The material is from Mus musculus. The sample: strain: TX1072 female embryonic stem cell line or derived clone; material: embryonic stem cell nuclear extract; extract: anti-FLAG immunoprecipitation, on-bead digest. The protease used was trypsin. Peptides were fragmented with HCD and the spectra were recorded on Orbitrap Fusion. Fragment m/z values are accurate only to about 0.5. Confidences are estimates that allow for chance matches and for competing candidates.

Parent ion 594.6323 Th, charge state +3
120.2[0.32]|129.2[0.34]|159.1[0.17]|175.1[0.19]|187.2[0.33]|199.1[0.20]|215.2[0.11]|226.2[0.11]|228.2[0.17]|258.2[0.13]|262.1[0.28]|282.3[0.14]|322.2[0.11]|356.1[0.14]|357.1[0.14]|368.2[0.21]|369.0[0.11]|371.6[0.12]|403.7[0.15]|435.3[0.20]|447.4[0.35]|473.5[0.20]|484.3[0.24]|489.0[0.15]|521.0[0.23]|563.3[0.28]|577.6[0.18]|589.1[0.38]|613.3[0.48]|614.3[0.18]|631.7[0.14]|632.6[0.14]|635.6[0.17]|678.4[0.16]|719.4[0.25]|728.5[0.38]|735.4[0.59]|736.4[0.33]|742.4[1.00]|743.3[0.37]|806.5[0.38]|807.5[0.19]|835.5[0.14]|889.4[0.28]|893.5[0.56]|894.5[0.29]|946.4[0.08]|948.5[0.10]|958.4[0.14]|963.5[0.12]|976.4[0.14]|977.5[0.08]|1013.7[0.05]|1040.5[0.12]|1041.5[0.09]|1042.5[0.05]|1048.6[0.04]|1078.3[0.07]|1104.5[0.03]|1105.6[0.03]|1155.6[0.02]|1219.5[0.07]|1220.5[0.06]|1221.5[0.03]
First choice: RTPEEEFSAGDKLFR
Match confidence: 0.99
PTMs: none | Theoretical neutral mass: 1780.8744 Da | Precursor error: +0.4 ppm | Explained intensity: 67% | Bonds covered: 12 of 14 | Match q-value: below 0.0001
Interpreted peaks: {"imm F": 120.2, "a1": 129.2, "y1": 175.1, "b2": 258.2, "y4²⁺": 282.3, "y2": 322.2, "y6²⁺": 368.2, "b6²⁺": 371.6, "y7²⁺": 403.7, "y3": 435.3, "y8²⁺": 447.4, "b4": 484.3, "b8²⁺": 489.0, "y9²⁺": 521.0, "y4": 563.3, "b5": 613.3, "b5 isotope": 614.3, "y5": 678.4, "y6": 735.4, "y6 isotope": 736.4, "b6": 742.4, "b6 isotope": 743.3, "y7": 806.5, "y7 isotope": 807.5, "b7": 889.4, "y8": 893.5, "y8 isotope": 894.5, "b8-H2O": 958.4, "b8": 976.4, "b8 isotope": 977.5, "y9": 1040.5, "y9 isotope": 1041.5, "b10": 1104.5, "b11": 1219.5, "b11 isotope": 1220.5}